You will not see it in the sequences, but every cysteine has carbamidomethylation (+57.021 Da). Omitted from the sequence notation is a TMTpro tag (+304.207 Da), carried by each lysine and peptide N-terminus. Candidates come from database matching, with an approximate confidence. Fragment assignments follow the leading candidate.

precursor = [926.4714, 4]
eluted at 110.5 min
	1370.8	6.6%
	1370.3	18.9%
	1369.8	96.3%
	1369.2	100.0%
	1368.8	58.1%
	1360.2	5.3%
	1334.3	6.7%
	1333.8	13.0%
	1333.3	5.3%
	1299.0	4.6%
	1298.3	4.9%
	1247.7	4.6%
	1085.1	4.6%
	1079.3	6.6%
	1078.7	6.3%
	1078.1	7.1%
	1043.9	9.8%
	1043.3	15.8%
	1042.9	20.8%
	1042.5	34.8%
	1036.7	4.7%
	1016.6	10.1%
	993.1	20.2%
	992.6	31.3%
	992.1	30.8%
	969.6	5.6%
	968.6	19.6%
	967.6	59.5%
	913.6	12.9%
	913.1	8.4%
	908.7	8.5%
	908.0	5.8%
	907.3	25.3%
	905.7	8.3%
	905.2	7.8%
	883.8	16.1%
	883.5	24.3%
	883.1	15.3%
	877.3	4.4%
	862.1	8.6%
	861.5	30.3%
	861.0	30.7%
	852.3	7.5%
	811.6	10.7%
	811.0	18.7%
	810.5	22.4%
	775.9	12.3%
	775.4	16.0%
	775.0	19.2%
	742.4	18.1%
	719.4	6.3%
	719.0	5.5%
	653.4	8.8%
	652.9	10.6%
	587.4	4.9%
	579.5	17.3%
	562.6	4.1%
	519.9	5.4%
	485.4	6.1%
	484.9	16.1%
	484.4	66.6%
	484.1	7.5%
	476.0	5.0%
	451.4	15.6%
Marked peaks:
451.4	y1
579.5	y2
742.4	y3
967.6	y5
484.4	y5²⁺
519.9	y6²⁺
908.0	y13²⁺
992.1	y15²⁺
1042.5	y16²⁺
1078.1	y17²⁺
653.4	b3
775.0	b10²⁺
810.5	b11²⁺
861.0	b12²⁺
1333.3	b21²⁺
1368.8	b22²⁺
861.5	b5-H2O
968.6	y5 M+1
Ranked matches:
- SNFEPFFMMIATPAPHSPWTAAPQYQK: probable
Elemental formula: C161[13C]14H254N36[15N]4O44S2
Calculated monoisotopic mass: 3701.8660 Da
Share of listed intensity explained: 41%
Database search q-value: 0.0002
From protein: N-acetylglucosamine-6-sulfatase (GNS, P15586)
Residues: 220-246
Observed mass: 3701.856 Da
Residues whose order the peaks leave open: S1-F3, E4-I10, P13-A14, P15-A21, P23-Q24

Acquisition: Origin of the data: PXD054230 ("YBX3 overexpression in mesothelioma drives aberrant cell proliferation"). Derived from Homo sapiens. Proteolysis was carried out with trypsin. Spectra were acquired by CID fragmentation; the instrument was Orbitrap Fusion Lumos. Fragments were measured at unit resolution, so match them within 0.5 m/z.